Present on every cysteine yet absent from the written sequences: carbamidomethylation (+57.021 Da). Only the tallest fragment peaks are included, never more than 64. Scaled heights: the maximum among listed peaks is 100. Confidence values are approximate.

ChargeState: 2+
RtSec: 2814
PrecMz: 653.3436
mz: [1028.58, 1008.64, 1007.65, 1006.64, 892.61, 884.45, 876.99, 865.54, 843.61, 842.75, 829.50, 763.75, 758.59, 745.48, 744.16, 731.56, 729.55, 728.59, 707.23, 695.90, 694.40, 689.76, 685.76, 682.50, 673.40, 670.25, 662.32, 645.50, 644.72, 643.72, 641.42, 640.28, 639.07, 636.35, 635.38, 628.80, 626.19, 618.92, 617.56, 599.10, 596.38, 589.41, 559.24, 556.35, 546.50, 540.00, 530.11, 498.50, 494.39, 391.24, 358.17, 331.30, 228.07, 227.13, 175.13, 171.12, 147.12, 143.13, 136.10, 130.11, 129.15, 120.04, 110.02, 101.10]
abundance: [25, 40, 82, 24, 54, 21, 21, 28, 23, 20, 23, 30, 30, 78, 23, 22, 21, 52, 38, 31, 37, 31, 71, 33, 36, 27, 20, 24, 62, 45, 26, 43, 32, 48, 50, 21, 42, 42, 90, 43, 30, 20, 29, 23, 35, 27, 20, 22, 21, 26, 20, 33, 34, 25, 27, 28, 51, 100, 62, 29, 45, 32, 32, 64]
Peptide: GLQDFQASQAIK
How sure: 99%
Chemical formula: C57H92N16O19; Monoisotopic mass: 1304.6725 Da; Precursor error: +0.1 ppm; Matched intensity: 33%; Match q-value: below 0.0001; Protein match: HEAT repeat-containing protein 1 (TGME49_311030, A0A125YY44); Precursor neutral mass: 1304.673 Da
Explained peaks:
143.13: a2
617.56: y6
1007.65: y9
745.48: y7
644.72: prec-H2O²⁺
892.61: y8
147.12: y1
129.15: y1-H2O
1008.64: y9 iso1
546.50: y5
331.30: y3
120.04: immonium F
171.12: b2
1028.58: b10-H2O
829.50: b8-H2O

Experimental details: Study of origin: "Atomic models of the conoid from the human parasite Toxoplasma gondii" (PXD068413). Source species: Toxoplasma gondii. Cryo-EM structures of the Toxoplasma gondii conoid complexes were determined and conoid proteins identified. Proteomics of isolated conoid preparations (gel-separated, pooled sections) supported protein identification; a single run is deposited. The peptides come from proteins digested with trypsin. Acquisition instrument: Orbitrap Eclipse. Fragment masses are of low resolution, good to about 0.5 m/z.